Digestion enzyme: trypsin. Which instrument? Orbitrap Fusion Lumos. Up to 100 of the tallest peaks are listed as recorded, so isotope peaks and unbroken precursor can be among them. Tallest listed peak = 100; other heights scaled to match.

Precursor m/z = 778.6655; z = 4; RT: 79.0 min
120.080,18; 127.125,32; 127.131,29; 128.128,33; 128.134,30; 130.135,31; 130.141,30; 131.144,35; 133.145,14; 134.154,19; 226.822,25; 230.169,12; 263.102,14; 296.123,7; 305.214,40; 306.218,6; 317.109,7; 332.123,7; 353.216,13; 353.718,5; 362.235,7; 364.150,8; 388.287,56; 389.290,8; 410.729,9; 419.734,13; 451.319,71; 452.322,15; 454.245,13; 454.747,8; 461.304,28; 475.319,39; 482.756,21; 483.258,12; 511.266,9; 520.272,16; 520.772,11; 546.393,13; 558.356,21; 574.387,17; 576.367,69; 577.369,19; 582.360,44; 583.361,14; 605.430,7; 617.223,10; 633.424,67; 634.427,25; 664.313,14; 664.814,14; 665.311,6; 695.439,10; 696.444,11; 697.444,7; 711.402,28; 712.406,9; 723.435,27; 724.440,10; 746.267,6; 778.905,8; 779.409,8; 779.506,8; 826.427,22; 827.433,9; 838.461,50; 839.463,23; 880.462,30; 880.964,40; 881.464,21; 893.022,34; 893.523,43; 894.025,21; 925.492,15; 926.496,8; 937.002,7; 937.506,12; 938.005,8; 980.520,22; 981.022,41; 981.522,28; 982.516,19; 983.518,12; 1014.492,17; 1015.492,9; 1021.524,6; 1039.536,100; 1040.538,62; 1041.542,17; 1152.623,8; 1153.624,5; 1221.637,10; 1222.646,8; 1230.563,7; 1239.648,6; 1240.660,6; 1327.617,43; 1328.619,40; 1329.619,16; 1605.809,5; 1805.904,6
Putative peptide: (+304.21)-GLTFDSGGISIK(+304.21)PSEGMDEMK(+304.21) (prob. 0.99)
Modified residues: a TMTpro tag on the N-terminus, a TMTpro tag on K12 and a TMTpro tag on K21; Elemental formula: C117[13C]21H226N26[15N]6O43S2; Theoretical neutral mass: 3110.6450 Da; Bonds covered: 17 of 20; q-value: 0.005; Order not shown by the fragments: S14-E15, G16-M17
Fragment assignments: 1039.536 [b8] | 451.319 [y1] | 576.367 [b3] | 633.424 [SIK(+304.21) internal] | 1040.538 [b8 isotope] | 838.461 [b5] | 582.360 [y2] | 1327.617 [y9] | 893.523 [b12++ isotope] | 981.022 [y12++ isotope] | 880.964 [y10++ isotope] | 1328.619 [y9 isotope] | 305.214 [intact tag] | 475.319 [b2] | 131.144 [tag reporter] | 893.022 [b12++] | 128.128 [tag reporter] | 127.125 [tag reporter] | 130.135 [tag reporter] | 130.141 [tag reporter] | 128.134 [tag reporter] | 880.462 [y10++] | 127.131 [tag reporter] | 711.402 [y3] | 981.522 [y12++ 2nd isotope] | 723.435 [b4] | 634.427 [SIK(+304.21) internal isotope] | 839.463 [b5 isotope] | 826.427 [y4] | 980.520 [y12++] | 558.356 [b3-H2O] | 881.464 [y10++ 2nd isotope] | 894.025 [b12++ 2nd isotope] | 577.369 [b3 isotope] | 134.154 [tag reporter] | 120.080 [Imm-F] | 1041.542 [b8 2nd isotope] | 1014.492 [y6] | 1329.619 [y9 2nd isotope] | 925.492 [b6] | 452.322 [y1 isotope] | 133.145 [tag reporter] | 664.814 [y9++ isotope] | 583.361 [y2 isotope] | 664.313 [y9++] | 263.102 [FD internal] | 546.393 [IK(+304.21) internal] | 937.506 [y11++ isotope] | 1221.637 [b10-H2O] | 695.439 [a4] | 617.223 [PSEGMD internal] | 724.440 [b4 isotope] | 827.433 [y4 isotope] | 712.406 [y3 isotope] | 1015.492 [y6 isotope] | 364.150 [TFD internal] | 926.496 [b6 isotope] | 1222.646 [b10-H2O isotope] | 1152.623 [b9] | 938.005 [y11++ 2nd isotope] | 1230.563 [y8] | 937.002 [y11++] | 317.109 [DSGG internal] | 362.235 [b1] | 306.218 [intact tag isotope] | 665.311 [y9++ 2nd isotope] | 1021.524 [b8-H2O] | 1239.648 [b10] | 1240.660 [b10 isotope] | 1153.624 [b9 isotope]